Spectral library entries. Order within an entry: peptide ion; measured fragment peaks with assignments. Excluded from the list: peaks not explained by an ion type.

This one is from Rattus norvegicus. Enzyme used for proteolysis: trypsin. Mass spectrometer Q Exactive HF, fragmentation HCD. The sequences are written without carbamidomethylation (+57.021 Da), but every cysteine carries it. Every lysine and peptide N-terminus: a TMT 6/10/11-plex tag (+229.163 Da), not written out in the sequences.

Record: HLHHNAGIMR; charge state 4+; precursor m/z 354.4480
110.072 / 100% (Imm-H)
112.087 / 7% (Imm-R-NH3)
158.092 / 9% (y1-NH3)
175.119 / 43% (y1)
230.171 / 16% (tag ion)
289.133 / 6% (y2-NH3)
306.160 / 25% (y2)
323.145 / 5% (int HNA)
367.228 / 10% (b1)
419.247 / 6% (y3)
434.744 / 6% (b5^2+)
459.241 / 11% (y4-NH3)
476.266 / 16% (y4)
480.312 / 12% (b2)
617.376 / 17% (b3)
Est. probability: 0.99

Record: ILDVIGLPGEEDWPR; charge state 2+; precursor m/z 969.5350
159.092 / 7% (Imm-W)
175.119 / 15% (y1)
230.171 / 35% (tag ion)
255.145 / 14% (y2-NH3)
272.172 / 16% (y2)
315.260 / 20% (a1)
328.186 / 2% (int LDV)
343.254 / 49% (b1)
441.229 / 3% (y3-NH3)
456.339 / 23% (b2)
458.252 / 100% (y3)
571.366 / 97% (b3)
573.281 / 12% (y4)
642.443 / 4% (a4)
670.436 / 39% (b4)
702.324 / 8% (y5)
783.517 / 34% (b5)
840.543 / 33% (b6)
925.636 / 7% (a7)
953.626 / 47% (b7)
960.516 / 5% (precursor-H2O^2+)
985.439 / 40% (y8)
1098.522 / 5% (y9)
1155.550 / 31% (y10)
1268.633 / 23% (y11)
1367.703 / 30% (y12)
1480.820 / 20% (b12)
1482.742 / 17% (y13)
1595.792 / 19% (y14)
Est. probability: 0.99

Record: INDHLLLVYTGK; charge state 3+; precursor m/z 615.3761
110.072 / 61% (Imm-H)
136.076 / 23% (Imm-Y)
230.171 / 76% (tag ion)
343.256 / 14% (b1)
355.196 / 71% (b4^2+)
376.276 / 36% (y1)
411.738 / 65% (b5^2+)
433.298 / 100% (y2)
468.280 / 50% (b6^2+)
524.821 / 19% (b7^2+)
534.346 / 31% (y3)
697.409 / 45% (y4)
709.384 / 24% (b4)
796.482 / 24% (y5)
909.563 / 11% (y6)
Est. probability: 0.99

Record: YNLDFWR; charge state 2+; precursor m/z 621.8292
112.087 / 6% (Imm-R-NH3)
120.081 / 30% (Imm-F)
136.076 / 18% (Imm-Y)
158.093 / 12% (y1-NH3)
159.092 / 44% (Imm-W)
175.119 / 66% (y1)
230.171 / 52% (tag ion)
306.161 / 4% (int FW-CO)
334.156 / 3% (int FW)
344.173 / 14% (y2-NH3)
361.200 / 5% (y2)
365.238 / 8% (a1)
393.234 / 11% (b1)
491.240 / 5% (y3-NH3)
508.268 / 83% (y3)
592.368 / 6% (a3)
613.318 / 6% (precursor-NH3^2+)
718.367 / 3% (b4-NH3)
735.389 / 100% (b4)
850.426 / 9% (y6)
882.459 / 32% (b5)
Est. probability: 0.99